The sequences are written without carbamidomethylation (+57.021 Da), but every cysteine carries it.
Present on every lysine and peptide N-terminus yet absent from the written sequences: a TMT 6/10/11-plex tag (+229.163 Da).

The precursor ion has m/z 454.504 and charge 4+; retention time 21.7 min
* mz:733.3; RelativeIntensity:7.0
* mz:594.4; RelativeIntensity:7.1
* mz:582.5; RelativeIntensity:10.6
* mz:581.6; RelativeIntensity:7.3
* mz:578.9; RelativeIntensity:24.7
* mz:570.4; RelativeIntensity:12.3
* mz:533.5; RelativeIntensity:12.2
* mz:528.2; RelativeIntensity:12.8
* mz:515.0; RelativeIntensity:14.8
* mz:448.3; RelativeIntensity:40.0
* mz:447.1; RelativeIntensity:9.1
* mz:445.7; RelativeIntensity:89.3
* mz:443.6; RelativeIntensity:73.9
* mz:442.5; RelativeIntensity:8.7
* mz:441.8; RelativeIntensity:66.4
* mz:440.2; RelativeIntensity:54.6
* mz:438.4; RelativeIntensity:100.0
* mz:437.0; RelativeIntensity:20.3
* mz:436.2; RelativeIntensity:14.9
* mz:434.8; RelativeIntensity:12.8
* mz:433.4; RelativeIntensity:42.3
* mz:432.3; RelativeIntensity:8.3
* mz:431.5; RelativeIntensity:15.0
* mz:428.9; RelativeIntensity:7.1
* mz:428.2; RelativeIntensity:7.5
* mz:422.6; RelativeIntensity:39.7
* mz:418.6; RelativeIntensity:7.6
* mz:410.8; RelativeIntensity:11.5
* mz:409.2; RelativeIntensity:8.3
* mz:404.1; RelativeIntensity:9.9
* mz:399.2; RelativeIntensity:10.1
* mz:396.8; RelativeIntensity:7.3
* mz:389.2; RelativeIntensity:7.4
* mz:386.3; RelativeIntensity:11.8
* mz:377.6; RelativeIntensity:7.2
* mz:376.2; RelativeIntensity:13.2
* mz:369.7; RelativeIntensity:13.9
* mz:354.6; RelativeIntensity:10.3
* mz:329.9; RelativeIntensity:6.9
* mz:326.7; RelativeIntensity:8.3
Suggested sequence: KALEQQMESHR (prob. 95%)
Formula: C71[13C]8H133N21[15N]2O23S
Calculated monoisotopic mass: 1813.9874 Da
Backbone bonds with an ion: 4 of 10
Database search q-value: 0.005
Protein match: Kinesin heavy chain isoform 5C (KIF5C, O60282)
Protein's organism: Homo sapiens
Peak annotations:
y3	399.2
y4	528.2
b5(2+)	515.0
b6(2+)	578.9

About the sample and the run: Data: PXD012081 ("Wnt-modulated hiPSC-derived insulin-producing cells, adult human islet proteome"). The analysed material came from Homo sapiens. Experimental condition: run type: fraction series; material: hiPSC-derived pancreatic endocrine cells and adult pancreatic islets (mixed in TMT pool); extract: basic pH reversed-phase peptide fraction. Enzymatic digestion was performed using trypsin. Mass spectrometer Orbitrap Fusion, fragmentation CID. MS2 resolution: low (0.5 m/z tolerance).